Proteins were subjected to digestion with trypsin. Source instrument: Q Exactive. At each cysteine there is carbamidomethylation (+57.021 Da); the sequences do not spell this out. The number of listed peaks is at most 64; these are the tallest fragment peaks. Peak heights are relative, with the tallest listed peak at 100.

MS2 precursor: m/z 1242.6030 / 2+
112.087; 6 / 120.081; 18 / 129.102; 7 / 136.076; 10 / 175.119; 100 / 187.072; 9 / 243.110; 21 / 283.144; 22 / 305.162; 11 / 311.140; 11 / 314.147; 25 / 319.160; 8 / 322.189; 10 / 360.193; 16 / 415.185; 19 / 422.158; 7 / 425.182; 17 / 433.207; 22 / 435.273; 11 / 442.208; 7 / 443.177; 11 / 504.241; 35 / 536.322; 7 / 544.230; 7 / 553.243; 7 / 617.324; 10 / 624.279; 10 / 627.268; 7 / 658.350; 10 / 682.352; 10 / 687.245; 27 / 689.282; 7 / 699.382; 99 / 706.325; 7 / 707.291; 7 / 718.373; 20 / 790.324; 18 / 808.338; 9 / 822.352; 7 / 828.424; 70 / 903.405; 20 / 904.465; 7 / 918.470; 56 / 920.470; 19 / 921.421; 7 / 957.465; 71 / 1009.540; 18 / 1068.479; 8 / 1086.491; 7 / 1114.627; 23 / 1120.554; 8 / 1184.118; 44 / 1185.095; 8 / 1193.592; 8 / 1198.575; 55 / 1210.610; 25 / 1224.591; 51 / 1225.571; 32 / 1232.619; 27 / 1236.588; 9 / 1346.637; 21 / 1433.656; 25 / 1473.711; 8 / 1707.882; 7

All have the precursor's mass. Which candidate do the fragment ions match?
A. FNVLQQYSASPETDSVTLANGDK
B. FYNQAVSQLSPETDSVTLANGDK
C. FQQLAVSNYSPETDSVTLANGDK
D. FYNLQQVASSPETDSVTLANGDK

B fits best. How many b and y ions does each candidate match? 9 for A, 13 for B, 9 for C and 11 for D.

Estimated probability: 99%
Explained peaks: y3 = 319.160, y4 = 433.207, y5 = 504.241, y6 = 617.324, y7 = 718.373, y9 = 904.465, y11 = 1120.554, y13 = 1346.637, y14 = 1433.656, b2 = 311.140, b3 = 425.182, b4 = 553.243, b5 = 624.279, y1-H2O = 129.102, y19-H2O++ = 957.465, b6-NH3 = 706.325, b8-NH3 = 921.421, a2 = 283.144, internal ANG = 243.110, internal NQA = 314.147, internal SPET = 415.185, internal PETD = 443.177, imm(F) = 120.081, imm(Y) = 136.076